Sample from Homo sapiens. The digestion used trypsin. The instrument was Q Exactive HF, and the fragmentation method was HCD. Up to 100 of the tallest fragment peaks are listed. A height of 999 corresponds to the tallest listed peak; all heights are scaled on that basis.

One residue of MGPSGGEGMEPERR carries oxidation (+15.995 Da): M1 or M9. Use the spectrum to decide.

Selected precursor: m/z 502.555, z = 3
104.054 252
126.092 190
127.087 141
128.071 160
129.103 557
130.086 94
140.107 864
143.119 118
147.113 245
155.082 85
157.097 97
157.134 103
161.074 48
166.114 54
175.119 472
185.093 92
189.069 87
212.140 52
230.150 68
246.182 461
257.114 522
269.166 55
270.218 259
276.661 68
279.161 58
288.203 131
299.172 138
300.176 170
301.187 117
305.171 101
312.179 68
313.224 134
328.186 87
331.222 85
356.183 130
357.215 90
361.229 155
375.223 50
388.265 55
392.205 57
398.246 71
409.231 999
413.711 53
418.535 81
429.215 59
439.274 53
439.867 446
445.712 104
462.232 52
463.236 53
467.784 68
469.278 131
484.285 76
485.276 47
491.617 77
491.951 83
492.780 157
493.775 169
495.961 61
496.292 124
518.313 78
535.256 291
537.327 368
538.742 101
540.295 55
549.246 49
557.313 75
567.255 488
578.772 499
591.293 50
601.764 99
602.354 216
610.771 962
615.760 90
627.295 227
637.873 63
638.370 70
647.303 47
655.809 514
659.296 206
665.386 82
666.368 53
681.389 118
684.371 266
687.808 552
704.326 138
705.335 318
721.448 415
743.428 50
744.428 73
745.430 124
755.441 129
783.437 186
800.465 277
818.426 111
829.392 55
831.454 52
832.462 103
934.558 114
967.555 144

ion(s): y10++ at 567.255, y11++ at 610.771 and y13++ at 687.808 | fits: M9 | does not fit: M1. Site assignment: M9 (MGPSGGEGM[+15.9949]EPERR).

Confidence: almost certain, 99%
Fragment ions:
104.054	imm M
161.074	a2+
166.114	y2++
175.119	y1+
189.069	b2+
279.161	y4++
331.222	y2+
413.711	y7-CH4SO++
439.867	y12+++
445.712	y7++
535.256	y10-CH4SO++
538.742	y9++
540.295	y4-NH3+
557.313	y4+
567.255	y10++
578.772	y11-CH4SO++
601.764	y11-H2O++
610.771	y11++
627.295	y12-CH4SO++
655.809	y13-CH4SO++
659.296	y12++
687.808	y13++